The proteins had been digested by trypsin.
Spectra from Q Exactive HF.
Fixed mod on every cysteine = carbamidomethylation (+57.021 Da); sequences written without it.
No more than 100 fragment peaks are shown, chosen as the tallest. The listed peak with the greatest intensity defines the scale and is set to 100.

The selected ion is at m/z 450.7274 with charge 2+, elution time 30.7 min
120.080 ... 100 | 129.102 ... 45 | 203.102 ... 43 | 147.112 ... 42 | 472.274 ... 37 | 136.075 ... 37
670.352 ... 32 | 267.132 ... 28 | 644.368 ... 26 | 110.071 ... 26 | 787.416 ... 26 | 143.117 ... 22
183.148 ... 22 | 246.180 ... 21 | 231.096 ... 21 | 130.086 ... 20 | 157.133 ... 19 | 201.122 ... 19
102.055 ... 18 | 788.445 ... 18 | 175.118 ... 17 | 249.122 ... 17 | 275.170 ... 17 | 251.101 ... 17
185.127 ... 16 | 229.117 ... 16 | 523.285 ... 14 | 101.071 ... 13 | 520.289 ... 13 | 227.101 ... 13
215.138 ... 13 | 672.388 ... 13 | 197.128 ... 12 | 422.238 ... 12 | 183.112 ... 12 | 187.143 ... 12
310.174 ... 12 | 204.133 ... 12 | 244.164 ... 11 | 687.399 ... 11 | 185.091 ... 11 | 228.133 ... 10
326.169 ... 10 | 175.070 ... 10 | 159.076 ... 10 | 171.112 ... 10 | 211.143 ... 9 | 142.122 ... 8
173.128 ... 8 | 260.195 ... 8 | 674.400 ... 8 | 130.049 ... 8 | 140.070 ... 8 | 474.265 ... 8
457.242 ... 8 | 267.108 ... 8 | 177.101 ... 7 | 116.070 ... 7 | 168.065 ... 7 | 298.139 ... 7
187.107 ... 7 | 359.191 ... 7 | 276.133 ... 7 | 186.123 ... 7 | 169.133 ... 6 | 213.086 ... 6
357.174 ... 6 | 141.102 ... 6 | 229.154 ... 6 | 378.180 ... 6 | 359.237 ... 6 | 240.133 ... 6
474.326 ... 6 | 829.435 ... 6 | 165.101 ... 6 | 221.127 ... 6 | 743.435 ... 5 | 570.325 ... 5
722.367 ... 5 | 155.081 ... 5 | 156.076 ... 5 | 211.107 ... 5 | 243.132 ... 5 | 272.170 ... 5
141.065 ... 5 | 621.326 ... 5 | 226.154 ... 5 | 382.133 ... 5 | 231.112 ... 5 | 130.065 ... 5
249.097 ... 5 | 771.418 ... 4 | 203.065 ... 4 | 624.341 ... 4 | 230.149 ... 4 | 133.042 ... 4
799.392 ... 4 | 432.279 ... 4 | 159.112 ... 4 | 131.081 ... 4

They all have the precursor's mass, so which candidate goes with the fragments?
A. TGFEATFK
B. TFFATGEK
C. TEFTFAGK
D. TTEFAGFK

Option C. The counts of b and y ions that match are 3 for A, 3 for B, 8 for C and 4 for D.

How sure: 0.99
Assigned peaks: 147.11 is y1, 204.13 is y2, 275.17 is y3, 422.24 is y4, 523.29 is y5, 670.35 is y6, 799.39 is y7, 231.10 is b2, 129.10 is y1-H2O, 130.09 is y1-NH3, 186.12 is y2-H2O, 187.11 is y2-NH3, 213.09 is b2-H2O, 203.10 is a2, 276.13 is int. FAG, 102.06 is E immonium, 120.08 is F immonium